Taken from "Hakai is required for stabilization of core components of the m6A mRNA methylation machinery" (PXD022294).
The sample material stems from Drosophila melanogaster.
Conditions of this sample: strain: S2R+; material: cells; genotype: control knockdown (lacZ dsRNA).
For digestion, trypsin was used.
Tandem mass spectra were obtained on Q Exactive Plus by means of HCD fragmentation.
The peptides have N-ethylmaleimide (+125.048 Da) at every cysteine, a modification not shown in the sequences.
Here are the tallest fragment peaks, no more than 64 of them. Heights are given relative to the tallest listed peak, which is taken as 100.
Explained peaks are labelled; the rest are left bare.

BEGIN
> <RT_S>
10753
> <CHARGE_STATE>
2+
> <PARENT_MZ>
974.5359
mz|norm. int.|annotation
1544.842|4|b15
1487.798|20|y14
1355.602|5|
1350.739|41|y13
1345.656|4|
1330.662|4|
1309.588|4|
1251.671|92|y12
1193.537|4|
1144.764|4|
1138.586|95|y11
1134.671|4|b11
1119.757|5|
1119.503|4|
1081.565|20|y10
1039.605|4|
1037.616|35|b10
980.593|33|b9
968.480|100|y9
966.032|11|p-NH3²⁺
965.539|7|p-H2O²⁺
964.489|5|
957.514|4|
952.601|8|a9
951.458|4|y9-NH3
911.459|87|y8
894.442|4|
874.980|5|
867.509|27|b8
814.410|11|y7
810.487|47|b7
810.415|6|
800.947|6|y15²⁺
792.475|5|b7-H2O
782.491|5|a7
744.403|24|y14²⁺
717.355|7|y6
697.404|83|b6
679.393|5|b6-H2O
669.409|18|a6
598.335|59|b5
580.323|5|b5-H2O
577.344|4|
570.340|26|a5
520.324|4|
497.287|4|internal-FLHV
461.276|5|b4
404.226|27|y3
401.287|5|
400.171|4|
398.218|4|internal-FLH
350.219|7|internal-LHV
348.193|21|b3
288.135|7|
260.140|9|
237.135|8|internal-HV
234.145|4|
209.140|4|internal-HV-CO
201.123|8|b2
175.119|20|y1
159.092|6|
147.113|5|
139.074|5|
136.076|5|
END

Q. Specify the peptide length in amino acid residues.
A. It contains 18 residues.

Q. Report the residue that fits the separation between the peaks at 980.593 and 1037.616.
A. The gap amounts to 57.023; the matching residue is glycine (G) at residue mass 57.021.

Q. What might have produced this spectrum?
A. SLFLHVIGLGPPPTDTQR, probability 99%

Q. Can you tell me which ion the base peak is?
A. That's y9 at m/z 968.480, in other words the last 9 residues (GPPPTDTQR), charge 1+.

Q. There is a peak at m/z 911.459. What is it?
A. That's y8 at m/z 911.459, in other words the last 8 residues (PPPTDTQR), charge 1+.